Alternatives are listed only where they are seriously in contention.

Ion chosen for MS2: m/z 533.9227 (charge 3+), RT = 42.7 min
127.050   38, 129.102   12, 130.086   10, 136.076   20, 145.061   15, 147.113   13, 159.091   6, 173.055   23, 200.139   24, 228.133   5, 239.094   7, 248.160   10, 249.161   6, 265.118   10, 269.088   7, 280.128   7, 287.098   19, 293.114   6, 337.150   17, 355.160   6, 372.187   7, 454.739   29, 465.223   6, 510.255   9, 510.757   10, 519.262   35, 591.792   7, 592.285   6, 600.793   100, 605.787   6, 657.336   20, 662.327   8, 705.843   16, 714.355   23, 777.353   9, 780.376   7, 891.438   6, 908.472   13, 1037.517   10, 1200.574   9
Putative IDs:
  DGGGLYEKQ(deam)RC(cam)STK: 0.90
Mods: deamidation on Q9 and carbamidomethylation on C11
Error: +6.5 ppm
Cleavages seen: 8 of 13
Residues the ladder does not order: D1-G2, Q9-S12
Explained peaks: y1-H2O (129.102) | y1-NH3 (130.086) | immonium Y (136.076) | a2 (145.061) | y1 (147.113) | b2 (173.055) | y2 (248.160) | b4-H2O (269.088) | b4 (287.098) | internal YE (293.114) | y7++ (454.739) | y8-H2O++ (510.255) | y8-NH3++ (510.757) | y8++ (519.262) | y9-H2O++ (591.792) | y9-NH3++ (592.285) | y9++ (600.793) | y10++ (657.336) | y12-NH3++ (705.843) | y12++ (714.355) | y6 (780.376) | y7-NH3 (891.438) | y7 (908.472) | y8 (1037.517) | y9 (1200.574)

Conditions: The sample was sourced from Homo sapiens. Fragmentation method: HCD.